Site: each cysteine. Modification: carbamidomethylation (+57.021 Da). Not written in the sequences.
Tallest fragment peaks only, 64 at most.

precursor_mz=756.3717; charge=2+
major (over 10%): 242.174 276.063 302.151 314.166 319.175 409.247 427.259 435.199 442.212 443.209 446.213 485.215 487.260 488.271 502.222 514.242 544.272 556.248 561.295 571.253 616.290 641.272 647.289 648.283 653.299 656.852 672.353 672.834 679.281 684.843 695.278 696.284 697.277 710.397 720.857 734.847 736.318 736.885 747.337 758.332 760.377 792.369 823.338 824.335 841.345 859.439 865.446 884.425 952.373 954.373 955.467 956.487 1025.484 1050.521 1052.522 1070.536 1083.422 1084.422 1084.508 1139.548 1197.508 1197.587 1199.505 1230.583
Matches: {"APICNPVLCPWGK": "near certain, 99%"}
PTMs: only the fixed ones
Formula: C68H106N18O17S2
Mass error: -9.0 ppm
Observed mass: 1510.729 Da
Termini: one end was not made by the enzyme
Fragment annotation:
956.487 → y8
487.260 → y4
720.857 → y12(2+)
647.289 → y5
556.248 → b5
1070.536 → y9
442.212 → b4
760.377 → y6
1025.484 → b9
865.446 → b8
1230.583 → y10
859.439 → y7
485.215 → internal-PICN
653.299 → b6

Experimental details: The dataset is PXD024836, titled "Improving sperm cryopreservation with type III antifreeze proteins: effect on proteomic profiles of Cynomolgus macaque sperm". Enzymatic digestion was performed using trypsin. The instrument used was timsTOF Pro.